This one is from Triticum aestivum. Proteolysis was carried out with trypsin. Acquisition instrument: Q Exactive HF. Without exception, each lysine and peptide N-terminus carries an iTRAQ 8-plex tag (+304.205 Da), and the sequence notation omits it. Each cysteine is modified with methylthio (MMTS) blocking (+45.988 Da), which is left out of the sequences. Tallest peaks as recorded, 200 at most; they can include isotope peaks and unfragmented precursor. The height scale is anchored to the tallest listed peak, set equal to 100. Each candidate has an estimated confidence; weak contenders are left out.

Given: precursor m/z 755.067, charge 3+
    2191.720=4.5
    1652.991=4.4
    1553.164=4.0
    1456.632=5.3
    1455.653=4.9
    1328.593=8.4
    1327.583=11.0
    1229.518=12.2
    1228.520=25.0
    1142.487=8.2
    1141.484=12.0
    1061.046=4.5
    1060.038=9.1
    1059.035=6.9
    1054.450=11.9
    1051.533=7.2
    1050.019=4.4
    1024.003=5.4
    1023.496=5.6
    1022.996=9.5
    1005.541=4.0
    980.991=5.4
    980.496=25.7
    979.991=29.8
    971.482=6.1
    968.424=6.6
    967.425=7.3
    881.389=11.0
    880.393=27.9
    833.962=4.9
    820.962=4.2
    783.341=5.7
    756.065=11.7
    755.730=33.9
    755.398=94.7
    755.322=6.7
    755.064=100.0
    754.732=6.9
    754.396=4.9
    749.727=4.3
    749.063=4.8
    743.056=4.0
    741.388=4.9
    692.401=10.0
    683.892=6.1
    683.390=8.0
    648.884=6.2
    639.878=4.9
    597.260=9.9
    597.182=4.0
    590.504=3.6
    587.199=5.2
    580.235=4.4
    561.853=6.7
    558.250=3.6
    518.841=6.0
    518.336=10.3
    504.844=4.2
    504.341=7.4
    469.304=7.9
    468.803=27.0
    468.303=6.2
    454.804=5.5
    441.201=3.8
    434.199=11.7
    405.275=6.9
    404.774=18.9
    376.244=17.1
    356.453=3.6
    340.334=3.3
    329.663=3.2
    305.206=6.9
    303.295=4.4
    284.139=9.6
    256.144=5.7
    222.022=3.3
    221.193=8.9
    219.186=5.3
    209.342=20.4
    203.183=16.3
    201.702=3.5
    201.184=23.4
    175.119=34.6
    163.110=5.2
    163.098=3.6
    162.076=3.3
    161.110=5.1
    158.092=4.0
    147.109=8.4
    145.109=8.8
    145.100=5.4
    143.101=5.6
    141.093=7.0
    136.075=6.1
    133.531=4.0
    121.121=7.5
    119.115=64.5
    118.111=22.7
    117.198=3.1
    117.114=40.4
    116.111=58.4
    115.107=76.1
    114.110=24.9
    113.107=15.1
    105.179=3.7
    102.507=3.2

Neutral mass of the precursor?
From (m/z − 1.00728) × 3 we get 2262.179 Da.

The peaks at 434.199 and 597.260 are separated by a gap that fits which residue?
Measured gap 163.061 versus residue mass 163.063: a match to tyrosine (Y).

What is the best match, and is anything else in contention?
  AKQVSSSSPWYGSDR - very high, 99%

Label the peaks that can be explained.
175.119 is y_1 | 434.199 is y_4 | 597.260 is y_5 | 783.341 is y_6 | 880.393 is y_7 | 967.425 is y_8 | 1054.450 is y_9 | 1141.484 is y_10 | 1228.520 is y_11 | 1327.583 is y_12 | 1455.653 is y_13 | 376.244 is b_1 | 404.774 is b_2++ | 468.803 is b_3++ | 518.336 is b_4++ | 561.853 is b_5++ | 648.884 is b_7++ | 692.401 is b_8++ | 833.962 is b_10++ | 158.092 is y_1-NH3 | 580.235 is y_5-NH3 | 639.878 is b_7-H2O++ | 683.390 is b_8-H2O++ | 749.063 is precursor-H2O+++ | 755.064 is precursor+++ | 256.144 is internal PW-CO | 284.139 is internal PW | 136.075 is imm(Y) | 113.107 is tag reporter | 114.110 is tag reporter | 115.107 is tag reporter | 116.111 is tag reporter | 117.114 is tag reporter | 118.111 is tag reporter | 119.115 is tag reporter | 121.121 is tag reporter | 405.275 is b_2++ 13C | 469.304 is b_3++ 13C | 518.841 is b_4++ 13C | 683.892 is b_8-H2O++ 13C | 755.398 is precursor+++ 13C | 755.730 is precursor+++ 13C2 | 756.065 is precursor+++ 13C3 | 881.389 is y_7 13C | 968.424 is y_8 13C | 1142.487 is y_10 13C | 1229.518 is y_11 13C | 1328.593 is y_12 13C

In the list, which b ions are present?
b1, b2, b3, b4, b5, b7, b8 and b10.

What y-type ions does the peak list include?
y1, y4, y5, y6, y7, y8, y9, y10, y11, y12 and y13.

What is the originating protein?
Chlorophyll a-b binding protein, chloroplastic (WHAB1.6, P04784), residues 41 to 55 (not unique: other genes encoding it, 2).

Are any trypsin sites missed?
Missed cleavages: 1; C-terminal to K2.